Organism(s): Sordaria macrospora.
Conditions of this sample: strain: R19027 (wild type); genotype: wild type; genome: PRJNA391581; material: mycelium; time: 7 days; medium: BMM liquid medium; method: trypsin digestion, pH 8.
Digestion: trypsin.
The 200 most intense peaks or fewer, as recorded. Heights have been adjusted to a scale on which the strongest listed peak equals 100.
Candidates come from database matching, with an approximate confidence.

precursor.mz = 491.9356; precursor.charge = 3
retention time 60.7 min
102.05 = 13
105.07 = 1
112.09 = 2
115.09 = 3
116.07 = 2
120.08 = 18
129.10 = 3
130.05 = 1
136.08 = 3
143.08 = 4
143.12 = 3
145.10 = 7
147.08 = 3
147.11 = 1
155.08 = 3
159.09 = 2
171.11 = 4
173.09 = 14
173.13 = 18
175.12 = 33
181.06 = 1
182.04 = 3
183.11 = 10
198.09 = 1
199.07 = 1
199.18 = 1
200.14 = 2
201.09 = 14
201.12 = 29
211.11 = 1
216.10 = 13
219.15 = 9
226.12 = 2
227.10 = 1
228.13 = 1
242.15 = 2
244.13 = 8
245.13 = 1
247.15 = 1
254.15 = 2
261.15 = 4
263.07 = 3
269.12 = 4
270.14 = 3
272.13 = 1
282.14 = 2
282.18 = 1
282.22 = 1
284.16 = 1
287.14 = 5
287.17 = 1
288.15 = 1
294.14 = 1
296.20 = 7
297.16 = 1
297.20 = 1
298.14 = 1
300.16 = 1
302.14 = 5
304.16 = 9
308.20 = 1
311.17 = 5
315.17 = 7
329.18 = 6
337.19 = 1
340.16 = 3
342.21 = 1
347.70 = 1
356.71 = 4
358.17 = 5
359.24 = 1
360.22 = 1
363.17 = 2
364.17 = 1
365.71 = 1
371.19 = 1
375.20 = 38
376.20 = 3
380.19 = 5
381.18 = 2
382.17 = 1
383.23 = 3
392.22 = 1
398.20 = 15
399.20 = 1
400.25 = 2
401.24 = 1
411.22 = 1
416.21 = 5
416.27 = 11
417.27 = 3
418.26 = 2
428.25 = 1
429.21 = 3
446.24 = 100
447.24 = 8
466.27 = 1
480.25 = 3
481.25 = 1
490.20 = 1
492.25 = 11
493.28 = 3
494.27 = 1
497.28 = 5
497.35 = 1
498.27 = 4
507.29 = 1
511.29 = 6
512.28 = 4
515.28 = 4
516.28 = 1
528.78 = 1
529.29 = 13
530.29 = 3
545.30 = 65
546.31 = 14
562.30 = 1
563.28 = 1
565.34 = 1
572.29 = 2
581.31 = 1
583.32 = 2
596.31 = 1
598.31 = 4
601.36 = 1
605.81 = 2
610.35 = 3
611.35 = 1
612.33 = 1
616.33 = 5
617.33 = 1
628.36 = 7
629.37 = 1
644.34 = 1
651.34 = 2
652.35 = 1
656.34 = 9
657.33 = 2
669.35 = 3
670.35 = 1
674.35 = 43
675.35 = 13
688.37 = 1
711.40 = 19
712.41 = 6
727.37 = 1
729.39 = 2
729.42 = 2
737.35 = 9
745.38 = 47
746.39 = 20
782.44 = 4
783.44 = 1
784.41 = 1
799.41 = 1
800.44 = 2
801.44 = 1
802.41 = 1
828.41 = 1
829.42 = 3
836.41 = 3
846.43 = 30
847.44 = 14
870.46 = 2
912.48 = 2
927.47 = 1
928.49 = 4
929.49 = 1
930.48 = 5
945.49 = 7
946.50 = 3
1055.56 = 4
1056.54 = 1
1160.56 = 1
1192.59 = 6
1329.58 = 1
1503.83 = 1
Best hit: ISLSQVTAEVAAER
Est. probability: 0.99
Modified residues: none; Molecular formula: C62H108N18O23; Share of listed intensity explained: 70%; Cleavages seen: 10 of 13; Source protein: SMP-30/Gluconolactonase/LRE-like region domain-containing protein (SMACR_06848, A0A8S8ZPJ0); Protein positions: 133-146; Observed mass: 1472.785 Da; Residues whose order the peaks leave open: I1-S2, L3-Q5
What each peak is: y1 +R at 175.12; y2 +E at 304.16; y3 +A at 375.20; y4 +A at 446.24; y5 +V at 545.30; y6 +E at 674.35; y7 +A at 745.38; y8 +T at 846.43; y9 +V at 945.49; b2 +IS at 201.12; b6 at 628.36; b7 +T at 729.42; y2-17 at 287.14; y3-17 at 358.17; y4-17 at 429.21; y6-18 at 656.34; y7-18 at 727.37; y10-18 at 1055.56; y10-17 at 1056.54; b2-18 at 183.11; b3-18 at 296.20; b4-18 at 383.23; b5-18 at 511.29; b6-18 at 610.35; b7-18 at 711.40; b8-18 at 782.44; a2 at 173.13; int(AA-28) at 115.09; int(AA) at 143.08; int(VA-28) at 143.12; int(TA-28) at 145.10; int(TA-18) at 155.08; int(VA) at 171.11; int(TA) at 173.09; int(SQ-18) at 198.09; int(QV-28) at 200.14; int(AE) at 201.09; int(SQ) at 216.10; int(QV) at 228.13; int(VAA) at 242.15; int(SLS-18) at 270.14; int(AAE) at 272.13; int(AEV-18) at 282.14; int(SLS) at 288.15; int(AEV) at 300.16; int(TAE) at 302.14; int(LSQ-18) at 311.17; int(SQV) at 315.17; int(LSQ) at 329.18; int(AEVA) at 371.19; immonium R-17 at 112.09; b3-18+i at 297.20; y3+i at 376.20; y4+i at 447.24; y5+i at 546.31; b6-18+i at 611.35; b6+i at 629.37; y6-18+i at 657.33; y6+i at 675.35; y7+i at 746.39; b8-18+i at 783.44; y8+i at 847.44; y9+i at 946.50